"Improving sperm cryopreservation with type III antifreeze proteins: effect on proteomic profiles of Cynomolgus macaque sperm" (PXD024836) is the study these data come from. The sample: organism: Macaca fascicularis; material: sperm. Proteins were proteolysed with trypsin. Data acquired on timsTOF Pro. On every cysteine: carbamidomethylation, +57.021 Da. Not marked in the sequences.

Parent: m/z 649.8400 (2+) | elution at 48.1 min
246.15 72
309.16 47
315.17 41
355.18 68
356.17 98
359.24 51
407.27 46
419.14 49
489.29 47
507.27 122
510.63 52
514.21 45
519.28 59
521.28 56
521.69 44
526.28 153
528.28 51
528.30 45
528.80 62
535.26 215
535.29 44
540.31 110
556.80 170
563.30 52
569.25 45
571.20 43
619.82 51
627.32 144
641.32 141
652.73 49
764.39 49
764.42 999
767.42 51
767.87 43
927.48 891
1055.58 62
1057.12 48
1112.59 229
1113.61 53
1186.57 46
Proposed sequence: WGKYLYEIAR
Conf.: near certain
Mods: none
Formula: C63H91N15O15
Theoretical neutral mass: 1297.6819 Da
Precursor neutral mass: 1297.665 Da
Matched peaks:
y2 246.15
y6 764.42
y7 927.48
y8 1055.58
y9 1112.59
y9 2+ 556.80
b4 535.26
y8-H2O 2+ 519.28
b3-NH3 355.18
a4 507.27
precursor-NH3 2+ 641.32